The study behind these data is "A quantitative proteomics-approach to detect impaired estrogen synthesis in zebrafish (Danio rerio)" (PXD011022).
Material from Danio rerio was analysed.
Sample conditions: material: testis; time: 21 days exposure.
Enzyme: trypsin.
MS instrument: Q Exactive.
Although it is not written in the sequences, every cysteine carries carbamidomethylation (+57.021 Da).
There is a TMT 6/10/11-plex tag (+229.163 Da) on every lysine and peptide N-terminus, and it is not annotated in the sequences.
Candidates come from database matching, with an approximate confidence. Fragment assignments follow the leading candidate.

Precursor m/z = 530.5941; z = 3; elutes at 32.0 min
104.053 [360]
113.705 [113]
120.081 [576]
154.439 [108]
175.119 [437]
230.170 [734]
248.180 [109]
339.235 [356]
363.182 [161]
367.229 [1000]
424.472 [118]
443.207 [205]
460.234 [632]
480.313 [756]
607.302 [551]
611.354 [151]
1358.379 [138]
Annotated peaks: y1 at 175.119 | y3 at 363.182 | y4 at 460.234 | y5 at 607.302 | b1 at 367.229 | b2 at 480.313 | b3 at 611.354 | y4-NH3 at 443.207 | a1 at 339.235 | imm(M) at 104.053 | imm(F) at 120.081 | whole tag at 230.170
Candidate: HLMEQDFPGMR
Probability: 99%
Modified residues: only the fixed ones
Theoretical neutral mass: 1588.7693 Da
Mass error: -5.6 ppm
Order not shown by the fragments: E4-D6, G9-M10